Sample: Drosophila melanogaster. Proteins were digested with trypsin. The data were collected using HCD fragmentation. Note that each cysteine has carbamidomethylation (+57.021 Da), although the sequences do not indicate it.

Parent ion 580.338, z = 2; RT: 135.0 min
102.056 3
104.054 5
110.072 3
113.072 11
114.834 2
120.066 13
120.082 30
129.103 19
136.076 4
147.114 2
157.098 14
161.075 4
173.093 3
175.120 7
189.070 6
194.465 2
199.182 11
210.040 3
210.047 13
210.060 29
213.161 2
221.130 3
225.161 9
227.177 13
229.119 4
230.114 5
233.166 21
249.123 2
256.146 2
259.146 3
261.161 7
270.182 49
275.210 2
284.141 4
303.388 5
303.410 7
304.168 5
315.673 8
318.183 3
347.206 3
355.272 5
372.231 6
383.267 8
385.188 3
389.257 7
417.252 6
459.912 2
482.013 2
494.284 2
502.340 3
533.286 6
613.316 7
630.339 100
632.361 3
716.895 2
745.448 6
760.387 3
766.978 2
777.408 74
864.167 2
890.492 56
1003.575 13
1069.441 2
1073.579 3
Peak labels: y(1) +R (175.120); y(3) +TA (347.206); y(4) +W (533.286); y(5) +P (630.339); y(5) 2+ (315.673); y(6) +F (777.408); y(7) +L (890.492); y(8) +I (1003.575); b(2) +GV (157.098); b(3) +I (270.182); b(4) +L (383.267); y(5)-NH3 (613.316); y(6)-NH3 (760.387); a(2) (129.103); a(4) (355.272); int TA (173.093); int IL-CO (199.182); int VI (213.161); int IL (227.177); int LF-CO (233.166); int PW-CO (256.146); int LF (261.161); int PW (284.141); int PWT (385.188); immonium F (120.082)
Putative peptide: GVILFPWTAR
Match probability: 0.99
PTMs: none | Elemental formula: C57H86N14O12 | Explained intensity: 71% | Protein's organism: Drosophila melanogaster | Measured neutral mass: 1158.661 Da | Order not shown by the fragments: G1-V2, T8-A9